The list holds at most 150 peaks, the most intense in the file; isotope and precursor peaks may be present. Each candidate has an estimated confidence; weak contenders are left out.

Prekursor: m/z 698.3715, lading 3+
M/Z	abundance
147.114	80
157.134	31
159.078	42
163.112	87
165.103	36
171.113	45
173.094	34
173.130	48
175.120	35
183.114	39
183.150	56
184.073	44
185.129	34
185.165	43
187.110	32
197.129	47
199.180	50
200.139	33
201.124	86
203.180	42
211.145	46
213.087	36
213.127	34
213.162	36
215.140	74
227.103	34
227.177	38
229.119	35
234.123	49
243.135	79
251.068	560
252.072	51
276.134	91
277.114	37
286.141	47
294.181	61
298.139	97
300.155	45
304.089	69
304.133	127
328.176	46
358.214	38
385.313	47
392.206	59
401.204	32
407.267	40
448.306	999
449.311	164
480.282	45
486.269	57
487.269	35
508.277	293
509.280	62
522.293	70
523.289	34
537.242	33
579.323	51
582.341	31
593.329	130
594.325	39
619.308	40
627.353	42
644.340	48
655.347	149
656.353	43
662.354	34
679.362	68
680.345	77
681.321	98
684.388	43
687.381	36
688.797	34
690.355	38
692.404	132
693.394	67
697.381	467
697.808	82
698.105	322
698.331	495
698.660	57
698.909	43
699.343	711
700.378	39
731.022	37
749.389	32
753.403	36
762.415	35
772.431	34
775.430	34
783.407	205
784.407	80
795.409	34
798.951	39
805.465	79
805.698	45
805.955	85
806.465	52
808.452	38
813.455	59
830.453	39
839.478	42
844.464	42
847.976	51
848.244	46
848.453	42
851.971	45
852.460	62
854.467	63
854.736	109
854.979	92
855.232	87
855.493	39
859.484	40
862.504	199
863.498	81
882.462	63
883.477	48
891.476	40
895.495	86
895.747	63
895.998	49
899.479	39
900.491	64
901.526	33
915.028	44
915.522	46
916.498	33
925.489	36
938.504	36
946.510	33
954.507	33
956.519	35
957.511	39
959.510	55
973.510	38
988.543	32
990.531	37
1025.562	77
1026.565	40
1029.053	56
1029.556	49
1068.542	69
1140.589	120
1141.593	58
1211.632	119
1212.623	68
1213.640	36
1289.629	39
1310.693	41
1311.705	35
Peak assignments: 147.114 = y1, 294.181 = y2, 407.267 = y3, 522.293 = y4, 593.329 = y5, 692.404 = y6, 862.504 = y8, 1025.562 = y9, 1140.589 = y10, 1211.632 = y11, 1310.693 = y12, 227.103 = b2, 298.139 = b3, 508.277 = b5, 655.347 = b6, 783.407 = b7, 882.462 = b8, 1068.542 = b10, 925.489 = y17-NH3 2+, 480.282 = a5, 627.353 = a6, 286.141 = VAD internal, 300.155 = ADL internal, 358.214 = PIF internal, 486.269 = PIFQ internal, 487.269 = PIFQ internal isotope, 509.280 = b5 isotope, 656.353 = b6 isotope, 784.407 = b7 isotope, 1026.565 = y9 isotope, 1141.593 = y10 isotope, 1311.705 = y12 isotope
Matches: {"PEAPIFQVADYGLVADLFK": "very strong, 99%"}
Share of listed intensity explained: 22%
Cleavages seen: 15 of 18
Protein match: Electron transfer flavoprotein subunit alpha (pdam_00013937, A0A3M6U8Q7)
Stretches of unproven order: P1-E2, P4-I5, G12-L13

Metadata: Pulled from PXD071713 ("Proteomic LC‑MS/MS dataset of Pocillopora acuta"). The sample was prepared from Pocillopora acuta. Sample details: material: whole larvae (pool of 10); time: planula larva. Digestion of the proteins employed trypsin. Instrument = Q Exactive HF; fragmentation = HCD.